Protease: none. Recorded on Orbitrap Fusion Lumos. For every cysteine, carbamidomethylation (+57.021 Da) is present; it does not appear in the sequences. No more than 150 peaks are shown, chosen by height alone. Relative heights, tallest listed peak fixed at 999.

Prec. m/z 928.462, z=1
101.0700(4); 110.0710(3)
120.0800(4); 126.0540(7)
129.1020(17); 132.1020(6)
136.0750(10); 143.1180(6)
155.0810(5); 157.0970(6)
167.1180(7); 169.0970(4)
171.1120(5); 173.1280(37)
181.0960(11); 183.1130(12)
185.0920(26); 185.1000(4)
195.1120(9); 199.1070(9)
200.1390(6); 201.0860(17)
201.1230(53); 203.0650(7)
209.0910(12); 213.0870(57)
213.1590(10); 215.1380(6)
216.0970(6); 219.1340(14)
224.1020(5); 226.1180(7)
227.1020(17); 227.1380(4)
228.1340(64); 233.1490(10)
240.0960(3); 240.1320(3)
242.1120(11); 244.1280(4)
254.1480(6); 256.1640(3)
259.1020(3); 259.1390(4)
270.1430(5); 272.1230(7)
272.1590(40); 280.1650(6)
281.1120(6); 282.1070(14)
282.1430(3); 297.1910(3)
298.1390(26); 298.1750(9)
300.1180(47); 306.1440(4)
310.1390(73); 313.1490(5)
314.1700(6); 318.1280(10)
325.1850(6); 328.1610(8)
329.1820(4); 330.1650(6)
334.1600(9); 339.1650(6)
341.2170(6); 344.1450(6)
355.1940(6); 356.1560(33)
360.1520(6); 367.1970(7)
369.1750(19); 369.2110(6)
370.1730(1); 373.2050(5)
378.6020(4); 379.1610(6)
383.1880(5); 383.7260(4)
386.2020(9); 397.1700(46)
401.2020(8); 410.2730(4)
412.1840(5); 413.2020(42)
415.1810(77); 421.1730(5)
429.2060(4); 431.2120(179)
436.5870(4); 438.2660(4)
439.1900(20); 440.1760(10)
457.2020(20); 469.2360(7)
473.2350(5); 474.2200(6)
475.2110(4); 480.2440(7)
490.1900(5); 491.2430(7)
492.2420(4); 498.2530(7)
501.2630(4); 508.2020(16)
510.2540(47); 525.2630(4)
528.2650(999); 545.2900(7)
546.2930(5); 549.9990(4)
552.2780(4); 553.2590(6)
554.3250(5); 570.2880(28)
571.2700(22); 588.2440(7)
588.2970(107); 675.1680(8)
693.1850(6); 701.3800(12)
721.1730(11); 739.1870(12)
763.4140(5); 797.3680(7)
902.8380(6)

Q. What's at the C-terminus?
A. The residue is leucine or isoleucine (L/I).

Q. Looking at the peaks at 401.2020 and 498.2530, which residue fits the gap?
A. Difference 97.0510, in line with proline (P) (residue mass 97.0528).

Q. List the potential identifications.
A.
1) SLAEPPDSL (99%)

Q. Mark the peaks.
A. 528.2650 y5, 431.2120 y4, 310.1390 int(PPD), 213.0870 int(PD), 201.1230 b2, 300.1180 int(PDS), 510.2540 y5-H2O, 397.1700 int(PPDS), 413.2020 y4-H2O, 272.1590 b3, 173.1280 a2, 185.0920 int(PD-CO), 298.1390 int(AEP), 201.0860 int(AE), 227.1020 int(EP), 282.1070 int(PDS-H2O), 219.1340 y2, 209.0910 int(EP-H2O), 334.1600 y3, 195.1120 int(PP), 199.1070 int(EP-CO), 401.2020 b4, 203.0650 int(DS), 797.3680 b8, 167.1180 int(PP-CO), 498.2530 b5, 480.2440 b5-H2O, 314.1700 int(LAE), 132.1020 y1, 373.2050 a4, 383.1880 b4-H2O

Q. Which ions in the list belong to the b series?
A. b2, b3, b4, b5 and b8.